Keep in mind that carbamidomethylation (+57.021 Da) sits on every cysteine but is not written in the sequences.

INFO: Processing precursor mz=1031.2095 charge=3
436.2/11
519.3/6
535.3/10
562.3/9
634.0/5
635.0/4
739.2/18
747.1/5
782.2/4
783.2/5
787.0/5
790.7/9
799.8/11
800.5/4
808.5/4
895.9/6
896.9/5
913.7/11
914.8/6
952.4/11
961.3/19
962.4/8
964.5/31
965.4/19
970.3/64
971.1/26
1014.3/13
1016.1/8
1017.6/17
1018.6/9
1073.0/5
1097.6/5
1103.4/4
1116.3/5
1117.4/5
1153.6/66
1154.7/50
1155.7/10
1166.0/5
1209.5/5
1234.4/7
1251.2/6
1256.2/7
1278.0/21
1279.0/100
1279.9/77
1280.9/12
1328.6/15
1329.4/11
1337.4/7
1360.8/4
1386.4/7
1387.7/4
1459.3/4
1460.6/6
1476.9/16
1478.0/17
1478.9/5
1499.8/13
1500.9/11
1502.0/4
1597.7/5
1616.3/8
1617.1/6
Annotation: none
Top hit: unknown
Measured neutral mass: 3090.607 Da

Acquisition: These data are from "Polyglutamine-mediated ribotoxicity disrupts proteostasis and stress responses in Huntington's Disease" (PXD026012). Organisms in this study: Homo sapiens and Mus musculus. Sample conditions: method: CID, ion trap MS/MS peak list (MaxQuant). Cleaved with trypsin. Fragments were measured at unit resolution, so match them within 0.5 m/z.